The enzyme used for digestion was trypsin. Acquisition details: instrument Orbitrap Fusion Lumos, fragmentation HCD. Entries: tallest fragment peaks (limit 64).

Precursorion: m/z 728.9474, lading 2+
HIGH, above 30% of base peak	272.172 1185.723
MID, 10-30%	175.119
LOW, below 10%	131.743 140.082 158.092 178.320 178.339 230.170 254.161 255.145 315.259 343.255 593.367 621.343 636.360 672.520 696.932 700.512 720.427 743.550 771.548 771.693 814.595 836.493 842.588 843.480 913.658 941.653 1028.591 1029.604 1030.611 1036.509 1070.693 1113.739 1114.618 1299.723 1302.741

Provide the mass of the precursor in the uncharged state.
1455.880 Da [(m/z − 1.00728) × 2].

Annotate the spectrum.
{"y1-NH3": 158.09, "y1": 175.12, "tag ion": 230.17, "y2-H2O": 254.16, "y2-NH3": 255.15, "y2": 272.17, "a1": 315.26, "b1": 343.26, "b7^2": 593.37, "a2": 672.52, "b2": 700.51, "a3": 743.55, "b3": 771.55, "a4": 814.60, "b4": 842.59, "a5": 913.66, "b5": 941.65, "b6": 1070.69, "b7": 1185.72}

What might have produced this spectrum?
1) (tmt)-IK(tmt)AAVEDPR 0.99

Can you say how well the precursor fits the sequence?
That is an error of -0.9 ppm, since the calculated m/z is 728.9480.

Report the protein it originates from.
Dihydrolipoyllysine-residue succinyltransferase component of 2-oxoglutarate dehydrogenase complex, mitochondrial (DLST, P36957), residues 439 to 447.

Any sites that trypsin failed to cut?
Missed cleavages: 1; C-terminal to K2.

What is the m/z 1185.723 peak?
The peak at m/z 1185.723 is the ion b7, which here means the first 7 residues (IKAAVED), charge 1+.